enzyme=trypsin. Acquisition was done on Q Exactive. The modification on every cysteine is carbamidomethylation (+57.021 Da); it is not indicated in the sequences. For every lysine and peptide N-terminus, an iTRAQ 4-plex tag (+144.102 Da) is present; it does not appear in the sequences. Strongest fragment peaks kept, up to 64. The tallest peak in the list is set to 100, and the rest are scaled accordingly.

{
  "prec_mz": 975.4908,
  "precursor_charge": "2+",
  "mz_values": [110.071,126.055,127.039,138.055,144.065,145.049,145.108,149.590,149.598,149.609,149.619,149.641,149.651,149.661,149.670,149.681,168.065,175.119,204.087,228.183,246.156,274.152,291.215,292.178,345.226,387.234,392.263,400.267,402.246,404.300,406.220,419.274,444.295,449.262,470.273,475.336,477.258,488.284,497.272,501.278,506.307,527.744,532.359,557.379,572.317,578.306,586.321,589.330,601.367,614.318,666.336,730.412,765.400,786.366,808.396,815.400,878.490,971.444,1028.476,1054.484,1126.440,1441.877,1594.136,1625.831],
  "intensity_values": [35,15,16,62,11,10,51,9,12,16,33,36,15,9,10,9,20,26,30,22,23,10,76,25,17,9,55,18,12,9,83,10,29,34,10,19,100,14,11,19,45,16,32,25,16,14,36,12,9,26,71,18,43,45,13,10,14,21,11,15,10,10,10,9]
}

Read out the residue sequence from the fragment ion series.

The precursor at m/z 975.4908, charge 2+, has a neutral mass of 1948.967 Da.

The y series goes from the C-terminus, and its starting value is water plus a proton (19.018):
y1 291.215: +272.197 = K(+144.10)
y2 392.263: +101.048 = T
y3 506.307: +114.044 = N
y4 666.336: +160.029 = C(+57.02)
y5 765.400: +99.064 = V
y6 878.490: +113.090 = L/I
MH+ minus the last y ion: 1071.48 = residues left unassigned

b-ion ladder, read starting at the N-terminus, from a single proton (1.007):
b1 292.178: +291.171 = F with the terminal +144.10
b2 406.220: +114.042 = N
b3 477.258: +71.038 = A
b4 614.318: +137.060 = H
b6 786.366: +172.048 = a mass that would fit D + G
b8 971.444: +185.078 = a mass that would fit A + N, or G + Q

b 971.444 plus y 878.490 differs from the neutral mass plus two protons by 101.05 = T

From these steps alone: FNAH<172.048><185.078>TLVCNTK. L is written for L/I.

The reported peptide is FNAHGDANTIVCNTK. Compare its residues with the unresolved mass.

The gap of 172.048 is GD, calculated 172.048.
The gap of 185.078 is AN, calculated 185.080.
The peptide's calculated mass is 1948.967 Da.

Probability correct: 99%
Fragment annotation: 110.071 is H immonium, 145.108 is whole tag, 291.215 is y1, 292.178 is b1, 392.263 is y2, 406.220 is b2, 449.262 is a3, 477.258 is b3, 506.307 is y3, 527.744 is b9-H2O++, 586.321 is a4, 614.318 is b4, 666.336 is y4, 765.400 is y5, 786.366 is b6, 878.490 is y6, 971.444 is b8, 1054.484 is b9-H2O